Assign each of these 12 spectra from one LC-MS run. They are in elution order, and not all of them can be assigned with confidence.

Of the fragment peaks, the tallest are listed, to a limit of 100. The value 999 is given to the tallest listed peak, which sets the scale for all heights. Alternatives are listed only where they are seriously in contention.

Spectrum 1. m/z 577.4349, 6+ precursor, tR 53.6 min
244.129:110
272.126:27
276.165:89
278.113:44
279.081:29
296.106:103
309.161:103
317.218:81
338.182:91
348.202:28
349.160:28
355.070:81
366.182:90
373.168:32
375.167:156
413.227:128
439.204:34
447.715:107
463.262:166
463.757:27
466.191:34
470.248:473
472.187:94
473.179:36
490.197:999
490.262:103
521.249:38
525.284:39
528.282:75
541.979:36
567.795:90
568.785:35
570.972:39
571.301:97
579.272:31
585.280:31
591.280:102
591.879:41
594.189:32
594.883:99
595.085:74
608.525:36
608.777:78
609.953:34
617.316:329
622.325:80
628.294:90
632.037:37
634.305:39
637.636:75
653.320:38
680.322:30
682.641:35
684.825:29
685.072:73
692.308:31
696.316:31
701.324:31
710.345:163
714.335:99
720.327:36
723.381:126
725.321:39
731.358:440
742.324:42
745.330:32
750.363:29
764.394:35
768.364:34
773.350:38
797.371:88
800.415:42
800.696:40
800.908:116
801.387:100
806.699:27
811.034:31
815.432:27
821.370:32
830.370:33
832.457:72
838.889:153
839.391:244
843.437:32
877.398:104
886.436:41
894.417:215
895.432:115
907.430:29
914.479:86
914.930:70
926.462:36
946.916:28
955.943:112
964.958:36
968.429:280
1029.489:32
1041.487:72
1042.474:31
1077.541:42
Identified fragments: 276.165 y2 +TR | 413.227 y3 +H | 470.248 y4 +G | 617.316 y5 +F | 309.161 y5²⁺ | 731.358 y6 +N | 366.182 y6²⁺ | 894.417 y7 +Y | 447.715 y7²⁺ | 1041.487 y8 +F | 521.249 y8²⁺ | 946.916 y16²⁺ | 375.167 b3 +DMK | 490.197 b4 +D | 821.370 b7 +PHP | 964.958 b17²⁺ | 1029.489 b18²⁺ +E | 806.699 b22³⁺ | 714.335 y6-NH3 | 877.398 y7-NH3 | 439.204 y7-NH3²⁺ | 591.280 y10-H2O²⁺ | 692.308 y12-H2O²⁺ | 472.187 b4-H2O | 244.129 internal KD | 278.113 internal YN | 338.182 internal LHS | 348.202 internal HPL
Match: DMKDPHPLHSSIAHPHQESDGTFYNFGHTR via the M+1 peak - good, 90%
Modified residues: none; Share of listed intensity explained: 47%; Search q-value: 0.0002; Observed mass: 3458.566 Da (M+1 peak); Residues whose order the peaks leave open: D1-K3, P5-P7, L8-H14, P15-Q17, S19-T22, T29-R30

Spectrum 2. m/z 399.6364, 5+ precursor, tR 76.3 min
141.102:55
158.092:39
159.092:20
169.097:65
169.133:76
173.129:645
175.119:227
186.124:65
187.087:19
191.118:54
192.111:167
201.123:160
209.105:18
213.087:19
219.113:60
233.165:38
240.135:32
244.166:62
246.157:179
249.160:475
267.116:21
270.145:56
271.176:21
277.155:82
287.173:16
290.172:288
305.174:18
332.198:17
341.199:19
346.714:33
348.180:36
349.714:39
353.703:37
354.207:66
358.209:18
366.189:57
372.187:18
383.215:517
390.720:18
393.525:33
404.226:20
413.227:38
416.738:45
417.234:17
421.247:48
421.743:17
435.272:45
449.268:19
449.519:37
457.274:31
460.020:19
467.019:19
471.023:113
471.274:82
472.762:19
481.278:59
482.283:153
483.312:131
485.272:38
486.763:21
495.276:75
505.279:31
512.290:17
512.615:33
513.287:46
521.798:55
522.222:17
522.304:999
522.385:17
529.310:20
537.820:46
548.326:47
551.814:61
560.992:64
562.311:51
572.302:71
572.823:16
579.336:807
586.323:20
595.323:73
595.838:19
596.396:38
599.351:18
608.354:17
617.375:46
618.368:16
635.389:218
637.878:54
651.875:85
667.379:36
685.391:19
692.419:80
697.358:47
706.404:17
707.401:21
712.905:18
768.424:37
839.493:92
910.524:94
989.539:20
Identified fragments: 175.119 y1 +R | 246.157 y2 +A | 383.215 y3 +H | 192.111 y3²⁺ | 482.283 y4 +V | 579.336 y5 +P | 290.172 y5²⁺ | 692.419 y6 +L | 346.714 y6²⁺ | 839.493 y7 +F | 910.524 y8 +A | 712.905 y12²⁺ | 560.992 y14³⁺ +KQ | 201.123 b2 +IS | 651.875 b11²⁺ | 158.092 y1-NH3 | 366.189 y3-NH3 | 562.311 y5-NH3 | 768.424 y13-NH3²⁺ | 667.379 b6-NH3 | 173.129 a2 | 191.118 internal AF-CO | 209.105 internal HA | 219.113 internal AF | 332.198 internal AFL | 457.274 internal SIKQ
Match: ISIKQNITK(cm)AFLPVHAR - fair, 70%
Observed mass: 1993.146 Da

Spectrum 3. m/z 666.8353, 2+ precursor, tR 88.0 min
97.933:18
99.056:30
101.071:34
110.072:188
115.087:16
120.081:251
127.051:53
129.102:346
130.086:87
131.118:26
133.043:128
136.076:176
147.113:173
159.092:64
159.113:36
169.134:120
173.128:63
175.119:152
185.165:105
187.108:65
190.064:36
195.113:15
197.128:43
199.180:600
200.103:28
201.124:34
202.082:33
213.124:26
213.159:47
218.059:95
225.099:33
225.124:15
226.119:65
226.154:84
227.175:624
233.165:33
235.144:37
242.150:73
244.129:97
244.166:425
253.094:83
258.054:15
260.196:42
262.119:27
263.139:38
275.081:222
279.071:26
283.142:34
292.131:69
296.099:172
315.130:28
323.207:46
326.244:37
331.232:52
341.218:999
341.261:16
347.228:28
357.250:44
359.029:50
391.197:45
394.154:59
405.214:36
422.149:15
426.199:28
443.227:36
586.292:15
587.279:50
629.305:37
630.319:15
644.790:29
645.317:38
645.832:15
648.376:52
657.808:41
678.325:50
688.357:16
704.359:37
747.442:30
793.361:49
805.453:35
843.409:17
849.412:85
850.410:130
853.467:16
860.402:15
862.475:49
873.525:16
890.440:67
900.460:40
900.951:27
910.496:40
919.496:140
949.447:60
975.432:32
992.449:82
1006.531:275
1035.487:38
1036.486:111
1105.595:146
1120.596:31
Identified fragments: 147.113 y1 +K | 244.166 y2 +P | 341.218 y3 +P | 704.359 y6 +TFD | 890.440 y7 +W | 200.103 b2 +(carb)-GV | 315.130 b3 +D | 443.227 b4 +K | 629.305 b5 +W | 992.449 b8 +TFD | 129.102 y1-H2O | 130.086 y1-NH3 | 226.154 y2-H2O | 323.207 y3-H2O | 586.292 y5-NH3 | 426.199 b4-NH3 | 860.402 b7-NH3 | 120.081 immonium F | 159.092 immonium W
Match: (carb)-GVDKWTFDPPK - good, 90%
Modified residues: carbamylation on the N-terminus; Share of listed intensity explained: 33%; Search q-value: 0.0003; Observed mass: 1331.656 Da; Residues whose order the peaks leave open: G1-V2, T6-D8

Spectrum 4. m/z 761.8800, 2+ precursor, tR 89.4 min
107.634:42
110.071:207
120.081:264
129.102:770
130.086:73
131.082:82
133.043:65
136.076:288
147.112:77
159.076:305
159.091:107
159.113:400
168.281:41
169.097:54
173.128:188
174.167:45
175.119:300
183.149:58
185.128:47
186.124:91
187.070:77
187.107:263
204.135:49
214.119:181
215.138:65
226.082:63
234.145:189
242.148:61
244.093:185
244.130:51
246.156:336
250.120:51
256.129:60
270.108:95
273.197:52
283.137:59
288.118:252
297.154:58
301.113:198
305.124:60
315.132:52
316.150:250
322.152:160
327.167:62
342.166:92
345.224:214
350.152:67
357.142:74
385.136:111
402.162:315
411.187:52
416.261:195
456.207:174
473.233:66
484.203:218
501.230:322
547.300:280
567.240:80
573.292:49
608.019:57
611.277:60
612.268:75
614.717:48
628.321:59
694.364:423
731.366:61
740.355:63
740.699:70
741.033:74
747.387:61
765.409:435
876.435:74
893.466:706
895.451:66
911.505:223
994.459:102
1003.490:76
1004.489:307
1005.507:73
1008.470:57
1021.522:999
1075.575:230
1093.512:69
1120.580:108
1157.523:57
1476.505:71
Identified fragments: 175.119 y1 +R | 246.156 y2 +A | 345.224 y3 +V | 416.261 y4 +A | 547.300 y5 +M | 694.364 y6 +F | 765.409 y7 +A | 893.466 y8 +Q | 1021.522 y9 +Q | 159.076 b2 +TG | 288.118 b3 +E | 402.162 b4 +N | 501.230 b5 +V | 876.435 y8-NH3 | 1004.489 y9-NH3 | 270.108 b3-H2O | 385.136 b4-NH3 | 484.203 b5-NH3 | 611.277 b6-H2O | 612.268 b6-NH3 | 131.082 a2 | 473.233 a5 | 186.124 internal NV-CO | 187.070 internal GE | 214.119 internal NV | 226.082 internal EN-H2O | 242.148 internal AVA | 244.093 internal EN | 301.113 internal GEN | 350.152 internal AFM | 120.081 immonium F
Match: TGENVQQAFMAVAR via the M+1 peak - firm, 99%
Modified residues: none; Share of listed intensity explained: 55%; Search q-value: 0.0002; Observed mass: 1521.745 Da (M+1 peak); Residues whose order the peaks leave open: T1-G2

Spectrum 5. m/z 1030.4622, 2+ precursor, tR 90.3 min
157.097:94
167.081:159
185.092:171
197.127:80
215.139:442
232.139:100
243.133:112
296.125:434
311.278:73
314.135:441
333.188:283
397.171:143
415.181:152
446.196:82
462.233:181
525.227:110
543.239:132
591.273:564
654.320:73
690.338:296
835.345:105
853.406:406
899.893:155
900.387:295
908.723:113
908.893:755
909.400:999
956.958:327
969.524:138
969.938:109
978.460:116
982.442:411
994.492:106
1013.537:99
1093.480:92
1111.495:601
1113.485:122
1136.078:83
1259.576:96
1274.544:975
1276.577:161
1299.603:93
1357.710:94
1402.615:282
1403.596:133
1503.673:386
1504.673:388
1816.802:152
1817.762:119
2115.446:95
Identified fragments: 232.139 y2 +GR | 333.188 y3 +T | 462.233 y4 +E | 591.273 y5 +E | 690.338 y6 +V | 853.406 y7 +Y | 982.442 y8 +E | 1111.495 y9 +E | 1274.544 y10 +Y | 1402.615 y11 +Q | 1503.673 y12 +T | 1816.802 y15 +PSE | 908.893 y15²⁺ | 243.133 b2 +EI | 1093.480 y9-H2O | 899.893 y15-H2O²⁺ | 900.387 y15-NH3²⁺ | 215.139 a2 | 157.097 internal PS-CO | 167.081 internal PS-H2O | 185.092 internal PS | 296.125 internal PSE-H2O | 314.135 internal PSE | 415.181 internal PSET | 543.239 internal PSETQ | 909.400 y15²⁺ 13C | 1504.673 y12 13C
Match: EIPSETQYEEYVEETGR via the M+1 peak - firm, 99%
Modified residues: none; Share of listed intensity explained: 78%; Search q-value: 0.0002; Observed mass: 2058.910 Da (M+1 peak); Residues whose order the peaks leave open: E1-I2, P3-E5, G16-R17

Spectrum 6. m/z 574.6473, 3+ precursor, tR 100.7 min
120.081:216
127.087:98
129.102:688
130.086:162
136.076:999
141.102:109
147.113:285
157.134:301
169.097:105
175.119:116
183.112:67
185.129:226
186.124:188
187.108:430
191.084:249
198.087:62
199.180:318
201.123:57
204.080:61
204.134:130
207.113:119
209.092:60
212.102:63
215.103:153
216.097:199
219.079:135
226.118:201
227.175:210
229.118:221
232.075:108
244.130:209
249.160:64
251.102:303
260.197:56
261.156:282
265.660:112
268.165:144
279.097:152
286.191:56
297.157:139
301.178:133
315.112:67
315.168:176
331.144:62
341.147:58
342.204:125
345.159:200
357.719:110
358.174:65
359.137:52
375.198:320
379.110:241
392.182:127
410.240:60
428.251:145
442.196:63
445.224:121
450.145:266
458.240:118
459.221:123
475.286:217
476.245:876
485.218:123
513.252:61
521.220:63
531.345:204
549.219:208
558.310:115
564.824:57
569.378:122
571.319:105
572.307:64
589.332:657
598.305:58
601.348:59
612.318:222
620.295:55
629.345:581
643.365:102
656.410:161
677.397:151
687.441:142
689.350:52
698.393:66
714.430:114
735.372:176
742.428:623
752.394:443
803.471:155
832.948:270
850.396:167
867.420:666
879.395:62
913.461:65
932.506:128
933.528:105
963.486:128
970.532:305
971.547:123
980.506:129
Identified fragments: 147.113 y1 +K | 261.156 y2 +N | 375.198 y3 +N | 476.245 y4 +T | 589.332 y5 +L | 752.394 y6 +Y | 867.420 y7 +D | 980.506 y8 +L | 445.224 b3 +(cam)-VKC(cam) | 558.310 b4 +L | 629.345 b5 +A | 742.428 b6 +L | 970.532 b8 +LD | 130.086 y1-NH3 | 244.130 y2-NH3 | 358.174 y3-NH3 | 458.240 y4-H2O | 459.221 y4-NH3 | 571.319 y5-H2O | 572.307 y5-NH3 | 735.372 y6-NH3 | 850.396 y7-NH3 | 963.486 y8-NH3 | 268.165 b2-NH3 | 612.318 b5-NH3 | 129.102 a1 | 601.348 a5 | 714.430 a6 | 157.134 internal LA-CO | 185.129 internal LA | 198.087 internal TN-H2O | 199.180 internal LL-CO | 201.123 internal LD-CO | 216.097 internal TN | 227.175 internal LL | 229.118 internal LD | 251.102 internal DY-CO | 279.097 internal DY | 342.204 internal LLD | 345.159 internal C(cam)LA | 392.182 internal LDY | 136.076 immonium Y
Match: (cam)-VKC(cam)LALLDYLTNNK - tentative, 55%; alternatively VK(cam)C(cam)LALLDYLTNNK - speculative, 20%
Observed mass: 1720.920 Da

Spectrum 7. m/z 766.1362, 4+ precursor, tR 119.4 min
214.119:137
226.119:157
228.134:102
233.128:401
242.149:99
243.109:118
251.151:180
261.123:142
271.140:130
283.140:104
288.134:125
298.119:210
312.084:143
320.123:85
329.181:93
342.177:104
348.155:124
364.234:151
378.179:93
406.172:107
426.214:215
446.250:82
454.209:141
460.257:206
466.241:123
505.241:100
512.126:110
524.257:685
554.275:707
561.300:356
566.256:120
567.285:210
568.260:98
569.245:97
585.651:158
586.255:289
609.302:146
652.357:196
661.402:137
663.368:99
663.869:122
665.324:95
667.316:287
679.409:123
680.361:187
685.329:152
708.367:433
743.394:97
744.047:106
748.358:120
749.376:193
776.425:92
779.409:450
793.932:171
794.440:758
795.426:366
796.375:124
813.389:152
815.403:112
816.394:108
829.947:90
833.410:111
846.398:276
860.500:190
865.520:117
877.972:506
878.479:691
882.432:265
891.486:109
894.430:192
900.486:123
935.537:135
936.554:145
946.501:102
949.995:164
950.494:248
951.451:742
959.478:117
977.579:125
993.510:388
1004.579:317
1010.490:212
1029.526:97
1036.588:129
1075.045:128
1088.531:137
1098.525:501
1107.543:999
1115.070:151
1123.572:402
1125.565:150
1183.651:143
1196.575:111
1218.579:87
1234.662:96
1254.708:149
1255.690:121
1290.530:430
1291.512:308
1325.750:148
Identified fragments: 524.257 y4 | 652.357 y5 +K | 935.537 y8 +GLL | 1036.588 y9 +T | 1183.651 y10 +F | 1254.708 y11 +A | 1325.750 y12 +A | 663.368 y12²⁺ | 793.932 y14²⁺ +NF | 877.972 y16²⁺ +PA | 585.651 y16³⁺ | 949.995 y18²⁺ +GS | 993.510 y19²⁺ +S | 1075.045 y20²⁺ +Y | 1123.572 y21²⁺ +P | 749.376 y21³⁺ | 586.255 b5 | 685.329 b6 +V | 813.389 b7 +Q | 860.500 y7-H2O | 1115.070 y21-NH3²⁺ | 298.119 b2-H2O | 454.209 b4-H2O | 568.260 b5-H2O | 569.245 b5-NH3 | 667.316 b6-H2O | 796.375 b7-NH3 | 288.134 a2 | 271.140 internal GVN | 283.140 internal PAN | 342.177 internal NVQ | 348.155 internal PYS | 663.869 y12²⁺ 13C | 794.440 y14²⁺ 13C | 878.479 y16²⁺ 13C | 950.494 y18²⁺ 13C
Match: EWGVNVQPYSGSPANFAAFTGLLKPHDR via the M+3 peak - firm, 99%
Modified residues: none; Share of listed intensity explained: 39%; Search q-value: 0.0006; Observed mass: 3060.516 Da (M+3 peak); Residues whose order the peaks leave open: E1-N5, G11-S12, P13-A14, N15-F16, G21-L23, P25-R28

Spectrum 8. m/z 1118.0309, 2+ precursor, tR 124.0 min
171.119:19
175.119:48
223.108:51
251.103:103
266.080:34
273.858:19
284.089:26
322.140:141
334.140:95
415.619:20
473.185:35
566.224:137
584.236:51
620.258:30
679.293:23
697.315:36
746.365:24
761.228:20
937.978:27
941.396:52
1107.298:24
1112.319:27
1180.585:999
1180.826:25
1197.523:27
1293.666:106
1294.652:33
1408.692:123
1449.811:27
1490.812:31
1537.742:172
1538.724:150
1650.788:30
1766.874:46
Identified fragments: 175.119 y1 +R | 1180.585 y10 | 1293.666 y11 +I | 1408.692 y12 +D | 1537.742 y13 +E | 251.103 b2 +SY | 322.140 b3 +A | 584.236 b5 +FD | 697.315 b6 +I | 941.396 b8 +ED | 566.224 b5-H2O | 223.108 a2 | 334.140 internal AFD | 473.185 internal DIED
Match: SYAFDIEDIPTSSEYLEVR via the M+1 peak - good, 90%
Modified residues: none; Share of listed intensity explained: 76%; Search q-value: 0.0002; Observed mass: 2234.047 Da (M+1 peak); Residues whose order the peaks leave open: S1-Y2, F4-D5, P10-V18

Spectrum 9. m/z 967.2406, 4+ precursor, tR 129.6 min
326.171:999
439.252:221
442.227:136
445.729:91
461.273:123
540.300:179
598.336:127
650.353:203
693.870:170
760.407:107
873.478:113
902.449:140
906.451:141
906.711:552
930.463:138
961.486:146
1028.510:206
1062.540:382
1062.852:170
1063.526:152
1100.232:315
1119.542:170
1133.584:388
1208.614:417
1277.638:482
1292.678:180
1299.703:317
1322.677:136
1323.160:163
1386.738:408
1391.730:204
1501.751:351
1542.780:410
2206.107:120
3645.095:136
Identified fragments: 461.273 y4 | 598.336 y5 +H | 1299.703 y11 | 650.353 y11²⁺ | 1386.738 y12 +S | 693.870 y12²⁺ | 1501.751 y13 +D | 1323.160 y23²⁺ | 1542.780 y27²⁺ | 1062.540 y28³⁺ +T | 1100.232 y29³⁺ +I | 1208.614 y32³⁺ +PEV | 906.711 y32⁴⁺ | 326.171 internal PEV
Match: LQPEVITPDNLHQN(deam)VFVSSMLDSPINTLYHSVQK via the M+1 peak - tentative, 50%; alternatively LQPEVITPDN(deam)LHQNVFVSSMLDSPINTLYHSVQK via the M+1 peak - speculative, 20%; alternatively LQPEVITPDNLHQ(deam)NVFVSSMLDSPINTLYHSVQK via the M+1 peak - speculative, 10%
Observed mass: 3864.933 Da (M+1 peak)

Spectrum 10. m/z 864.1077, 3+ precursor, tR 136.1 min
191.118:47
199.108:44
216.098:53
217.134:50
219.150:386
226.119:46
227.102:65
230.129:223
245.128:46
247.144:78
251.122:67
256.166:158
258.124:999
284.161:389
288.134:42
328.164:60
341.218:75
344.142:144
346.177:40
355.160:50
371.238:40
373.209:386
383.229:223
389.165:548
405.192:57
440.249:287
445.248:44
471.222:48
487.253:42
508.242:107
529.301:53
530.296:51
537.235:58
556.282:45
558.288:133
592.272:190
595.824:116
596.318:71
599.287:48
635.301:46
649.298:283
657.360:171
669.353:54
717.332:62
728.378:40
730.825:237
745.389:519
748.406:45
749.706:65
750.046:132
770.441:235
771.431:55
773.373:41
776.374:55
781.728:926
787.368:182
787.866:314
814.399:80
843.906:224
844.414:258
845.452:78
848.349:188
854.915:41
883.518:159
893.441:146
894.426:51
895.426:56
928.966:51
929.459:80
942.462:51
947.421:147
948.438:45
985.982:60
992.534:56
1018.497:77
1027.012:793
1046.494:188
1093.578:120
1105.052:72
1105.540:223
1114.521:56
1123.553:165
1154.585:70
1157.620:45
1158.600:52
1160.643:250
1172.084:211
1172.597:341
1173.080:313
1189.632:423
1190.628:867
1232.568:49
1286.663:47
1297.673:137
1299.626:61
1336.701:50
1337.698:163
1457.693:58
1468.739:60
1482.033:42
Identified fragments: 373.209 y3 +PEK | 487.253 y4 +N | 558.288 y5 +A | 657.360 y6 +V | 770.441 y7 +L | 883.518 y8 +L | 1160.643 y10 +NY | 1297.673 y11 +H | 748.406 y13²⁺ +VV | 1123.553 y19²⁺ | 1172.084 y20²⁺ +P | 781.728 y20³⁺ | 247.144 b2 +VF | 219.150 a2
Match: VFPPFEDFDVVHNYLLVANPEK via the M+1 peak - firm, 99%
Modified residues: none; Share of listed intensity explained: 21%; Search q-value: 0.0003; Observed mass: 2589.301 Da (M+1 peak); Residues whose order the peaks leave open: V1-F2, P4-D9, N13-Y14, P20-K22

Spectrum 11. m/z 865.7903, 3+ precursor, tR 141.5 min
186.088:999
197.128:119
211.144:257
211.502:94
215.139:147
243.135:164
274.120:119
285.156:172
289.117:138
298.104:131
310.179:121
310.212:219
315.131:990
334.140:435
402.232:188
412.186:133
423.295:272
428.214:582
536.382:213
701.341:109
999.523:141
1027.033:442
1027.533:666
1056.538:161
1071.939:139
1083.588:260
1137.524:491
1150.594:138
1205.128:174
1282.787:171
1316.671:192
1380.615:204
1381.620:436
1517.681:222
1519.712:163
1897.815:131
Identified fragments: 310.179 y2 +YK | 1137.524 y9 | 1380.615 y11 +GW | 1517.681 y12 +H | 1027.033 y17²⁺ | 1083.588 y18²⁺ +I | 186.088 b2 +GQ | 315.131 b3 +E | 428.214 b4 +I | 298.104 b3-NH3 | 211.144 internal IP | 215.139 internal EI-CO | 243.135 internal EI | 310.212 internal PIV | 423.295 internal IPIV | 536.382 internal PIVLI | 1027.533 y17²⁺ 13C | 1381.620 y11 13C
Match: GQEIIPIVLIHGWPGSYFEFYK via the M+2 peak - good, 90%
Modified residues: none; Share of listed intensity explained: 70%; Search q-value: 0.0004; Observed mass: 2594.349 Da (M+2 peak); Residues whose order the peaks leave open: G1-Q2, P6-I10, G12-W13, P14-F20, Y21-K22

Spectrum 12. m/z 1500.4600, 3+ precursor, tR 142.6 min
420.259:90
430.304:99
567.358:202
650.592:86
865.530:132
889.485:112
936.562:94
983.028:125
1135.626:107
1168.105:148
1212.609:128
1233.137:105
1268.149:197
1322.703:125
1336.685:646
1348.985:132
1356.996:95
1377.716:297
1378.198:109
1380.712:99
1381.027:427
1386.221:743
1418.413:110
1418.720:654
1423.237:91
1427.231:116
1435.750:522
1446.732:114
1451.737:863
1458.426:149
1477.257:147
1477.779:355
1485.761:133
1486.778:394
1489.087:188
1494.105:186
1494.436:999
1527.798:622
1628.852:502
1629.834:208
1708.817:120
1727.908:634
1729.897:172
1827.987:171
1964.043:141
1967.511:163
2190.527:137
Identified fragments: 430.304 y4 | 567.358 y5 +H | 865.530 y8 +GQI | 936.562 y9 +A | 1527.798 y14 | 1628.852 y15 +T | 1727.908 y16 +V | 1964.043 y18 +HV | 889.485 b8 | 1135.626 b10 +FV | 1435.750 b12 +NW | 1168.105 b20²⁺ | 1268.149 b22²⁺ +EA | 1336.685 b23²⁺ +H | 1386.221 b24²⁺ +V | 1418.720 b12-NH3 | 1377.716 b24-NH3²⁺ | 1427.231 b25-NH3²⁺ | 1477.257 b26-H2O²⁺ | 1477.779 b26-NH3²⁺ | 1494.105 precursor-H2O³⁺ | 1494.436 precursor-NH3³⁺
Match: QAGSIRYIFVNWKMVEVLAEEAHVVTPMSEFAGQIHAIVK via the M+1 peak - good, 90%
Modified residues: none; Share of listed intensity explained: 63%; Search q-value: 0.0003; Observed mass: 4498.358 Da (M+1 peak); Residues whose order the peaks leave open: Q1-I8, F9-V10, N11-W12, K13-E20, E21-A22, P27-F31, G33-I35, A37-K40

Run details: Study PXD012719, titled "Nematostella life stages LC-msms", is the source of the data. Species of origin: Nematostella vectensis. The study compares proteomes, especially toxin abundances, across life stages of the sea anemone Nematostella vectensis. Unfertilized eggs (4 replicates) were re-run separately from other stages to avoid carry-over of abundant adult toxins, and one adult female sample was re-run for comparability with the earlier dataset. The proteins had been digested by trypsin. MS/MS on Q Exactive, fragmentation by HCD.